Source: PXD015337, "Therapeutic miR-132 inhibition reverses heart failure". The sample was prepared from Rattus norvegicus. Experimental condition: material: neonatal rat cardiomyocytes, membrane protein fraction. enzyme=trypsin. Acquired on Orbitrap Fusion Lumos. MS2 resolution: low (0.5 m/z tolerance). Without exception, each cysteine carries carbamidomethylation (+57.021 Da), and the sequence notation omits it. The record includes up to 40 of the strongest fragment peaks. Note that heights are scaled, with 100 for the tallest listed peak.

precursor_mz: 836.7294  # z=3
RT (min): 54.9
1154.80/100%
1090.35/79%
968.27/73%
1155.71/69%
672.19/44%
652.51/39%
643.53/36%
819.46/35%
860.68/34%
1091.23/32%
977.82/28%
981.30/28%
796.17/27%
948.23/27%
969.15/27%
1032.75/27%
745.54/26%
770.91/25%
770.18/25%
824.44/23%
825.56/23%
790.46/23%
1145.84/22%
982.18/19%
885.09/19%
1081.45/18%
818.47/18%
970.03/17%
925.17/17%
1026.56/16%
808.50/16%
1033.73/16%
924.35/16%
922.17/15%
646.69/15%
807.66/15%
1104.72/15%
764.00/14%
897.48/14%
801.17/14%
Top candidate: SLEDESQETFGPLEKENAESLR (prob. 0.99)
Calculated mass: 2507.1664 Da
Precursor mass error: +0.0 ppm
Cleavages seen: 11 of 21
Protein: Nestin (Nes, P21263)
Residues: 1049-1070
Peaks accounted for:
1154.80/100% y20++
1090.35/79% y19++
968.27/73% y17++
1155.71/69% unknown
672.19/44% y12++
652.51/39% unknown
643.53/36% y11++
819.46/35% unknown
860.68/34% y15++
1091.23/32% unknown
977.82/28% unknown
981.30/28% unknown
796.17/27% y14++
948.23/27% unknown
969.15/27% unknown
1032.75/27% y18++
745.54/26% y13++
770.91/25% unknown
770.18/25% y20+++
824.44/23% unknown
825.56/23% unknown
790.46/23% unknown
1145.84/22% unknown
982.18/19% unknown
885.09/19% unknown
1081.45/18% unknown
818.47/18% y7
970.03/17% unknown
925.17/17% unknown
1026.56/16% unknown
808.50/16% unknown
1033.73/16% unknown
924.35/16% y16++
922.17/15% unknown
646.69/15% unknown
807.66/15% unknown
1104.72/15% unknown
764.00/14% unknown
897.48/14% unknown
801.17/14% unknown